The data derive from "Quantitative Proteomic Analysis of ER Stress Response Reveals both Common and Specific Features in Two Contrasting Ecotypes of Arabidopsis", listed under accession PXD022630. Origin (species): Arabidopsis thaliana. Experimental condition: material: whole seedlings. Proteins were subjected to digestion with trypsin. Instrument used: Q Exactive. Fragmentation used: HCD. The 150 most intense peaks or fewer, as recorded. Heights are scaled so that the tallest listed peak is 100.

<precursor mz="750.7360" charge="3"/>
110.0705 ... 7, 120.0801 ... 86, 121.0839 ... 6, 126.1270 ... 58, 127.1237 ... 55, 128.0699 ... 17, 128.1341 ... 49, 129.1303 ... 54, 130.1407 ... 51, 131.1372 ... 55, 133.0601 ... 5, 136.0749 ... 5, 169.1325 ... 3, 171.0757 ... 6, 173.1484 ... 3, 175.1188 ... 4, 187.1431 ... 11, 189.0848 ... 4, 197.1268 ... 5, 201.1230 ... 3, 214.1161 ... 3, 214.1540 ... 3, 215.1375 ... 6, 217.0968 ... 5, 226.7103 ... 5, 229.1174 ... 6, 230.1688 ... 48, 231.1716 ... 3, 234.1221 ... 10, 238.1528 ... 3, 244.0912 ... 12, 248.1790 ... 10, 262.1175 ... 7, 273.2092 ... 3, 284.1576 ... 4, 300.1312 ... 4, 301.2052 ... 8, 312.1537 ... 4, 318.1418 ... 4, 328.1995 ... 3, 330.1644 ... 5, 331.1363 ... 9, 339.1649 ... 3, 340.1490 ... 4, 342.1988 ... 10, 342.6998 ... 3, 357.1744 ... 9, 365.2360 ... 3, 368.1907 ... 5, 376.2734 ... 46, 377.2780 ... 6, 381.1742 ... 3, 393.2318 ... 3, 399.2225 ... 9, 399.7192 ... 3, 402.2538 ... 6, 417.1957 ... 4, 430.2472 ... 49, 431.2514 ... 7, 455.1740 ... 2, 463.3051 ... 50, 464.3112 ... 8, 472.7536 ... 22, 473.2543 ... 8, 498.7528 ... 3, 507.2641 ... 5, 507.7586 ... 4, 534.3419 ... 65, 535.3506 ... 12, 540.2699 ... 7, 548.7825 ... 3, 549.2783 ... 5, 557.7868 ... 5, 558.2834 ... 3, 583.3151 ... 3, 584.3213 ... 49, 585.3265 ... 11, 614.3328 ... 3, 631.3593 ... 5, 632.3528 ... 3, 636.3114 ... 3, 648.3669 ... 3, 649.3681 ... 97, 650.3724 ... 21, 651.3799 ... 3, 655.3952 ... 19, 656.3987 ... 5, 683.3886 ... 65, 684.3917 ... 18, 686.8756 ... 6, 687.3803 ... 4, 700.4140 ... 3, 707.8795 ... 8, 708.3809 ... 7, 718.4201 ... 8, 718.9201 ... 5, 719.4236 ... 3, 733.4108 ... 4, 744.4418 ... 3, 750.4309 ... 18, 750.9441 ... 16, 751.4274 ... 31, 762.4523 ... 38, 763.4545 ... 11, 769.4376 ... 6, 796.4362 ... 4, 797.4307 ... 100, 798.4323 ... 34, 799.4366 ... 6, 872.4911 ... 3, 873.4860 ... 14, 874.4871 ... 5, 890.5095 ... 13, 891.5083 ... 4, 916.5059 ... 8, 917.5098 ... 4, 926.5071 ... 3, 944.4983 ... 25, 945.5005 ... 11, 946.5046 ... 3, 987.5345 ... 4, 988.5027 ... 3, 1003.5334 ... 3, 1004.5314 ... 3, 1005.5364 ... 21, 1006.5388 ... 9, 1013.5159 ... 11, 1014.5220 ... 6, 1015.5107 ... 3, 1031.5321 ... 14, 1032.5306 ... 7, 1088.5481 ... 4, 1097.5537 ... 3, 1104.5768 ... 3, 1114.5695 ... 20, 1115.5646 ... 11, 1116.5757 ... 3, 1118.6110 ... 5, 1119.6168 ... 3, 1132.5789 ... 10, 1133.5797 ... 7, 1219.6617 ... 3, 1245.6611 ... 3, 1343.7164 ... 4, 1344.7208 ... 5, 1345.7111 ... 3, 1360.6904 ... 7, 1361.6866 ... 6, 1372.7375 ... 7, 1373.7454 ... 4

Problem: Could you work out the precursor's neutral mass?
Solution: Applying (m/z − 1.00728) × 3 yields 2249.186 Da.

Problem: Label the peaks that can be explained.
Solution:
- immonium F, 120.0801
- immonium F M+1, 121.0839
- reporter ion, 126.1270
- reporter ion, 127.1237
- reporter ion, 128.1341
- reporter ion, 129.1303
- reporter ion, 130.1407
- reporter ion, 131.1372
- internal ST-H2O, 171.0757
- internal TL-CO, 187.1431
- internal ST, 189.0848
- internal TL-H2O, 197.1268
- internal LD-CO, 201.1230
- internal VN, 214.1161
- internal TL, 215.1375
- internal LD, 229.1174
- whole tag, 230.1688
- whole tag M+1, 231.1716
- internal NF-CO, 234.1221
- internal DQ, 244.0912
- internal NF, 262.1175
- a1, 273.2092
- b1, 301.2052
- internal TLD-H2O, 312.1537
- internal TLD, 330.1644
- internal LDQ, 357.1744
- internal PGVN, 368.1907
- y1, 376.2734
- y1 M+1, 377.2780
- a2, 402.2538
- internal STLD, 417.1957
- b2, 430.2472
- b2 M+1, 431.2514
- y2, 463.3051
- y2 M+1, 464.3112
- y3, 534.3419
- y3 M+1, 535.3506
- b4, 584.3213
- b4 M+1, 585.3265
- y4-H2O, 631.3593
- y4-H2O M+1, 632.3528
- y4, 649.3681
- y4 M+1, 650.3724
- y4 M+2, 651.3799
- a5, 655.3952
- a5 M+1, 656.3987
- b5, 683.3886
- b5 M+1, 684.3917
- y5-H2O, 744.4418
- y5, 762.4523
- y5 M+1, 763.4545
- a6, 769.4376
- b6, 797.4307
- b6 M+1, 798.4323
- b6 M+2, 799.4366
- y6-H2O, 872.4911
- y6-NH3, 873.4860
- y6-NH3 M+1, 874.4871
- y6, 890.5095
- y6 M+1, 891.5083
- a7, 916.5059
- a7 M+1, 917.5098
- b7, 944.4983
- b7 M+1, 945.5005
- b7 M+2, 946.5046
- y7-H2O, 987.5345
- y7-NH3, 988.5027
- a8, 1003.5334
- a8 M+1, 1004.5314
- y7, 1005.5364
- y7 M+1, 1006.5388
- b8-H2O, 1013.5159
- b8-H2O M+1, 1014.5220
- b8-H2O M+2, 1015.5107
- b8, 1031.5321
- b8 M+1, 1032.5306
- a9, 1104.5768
- b9-H2O, 1114.5695
- b9-H2O M+1, 1115.5646
- b9-H2O M+2, 1116.5757
- y8, 1118.6110
- y8 M+1, 1119.6168
- b9, 1132.5789
- b9 M+1, 1133.5797
- y9, 1219.6617
- b10, 1245.6611
- b11, 1360.6904
- b11 M+1, 1361.6866

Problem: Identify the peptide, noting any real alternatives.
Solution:
#1 [TMT6plex]-AEPGVNFSTLDQLDASK[TMT6plex], probability 99%

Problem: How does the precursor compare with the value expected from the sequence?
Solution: We calculate m/z 750.7388, so the error is -3.7 ppm.

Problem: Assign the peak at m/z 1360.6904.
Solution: m/z 1360.6904, ion b11, the first 11 residues (AEPGVNFSTLD), charge 1+.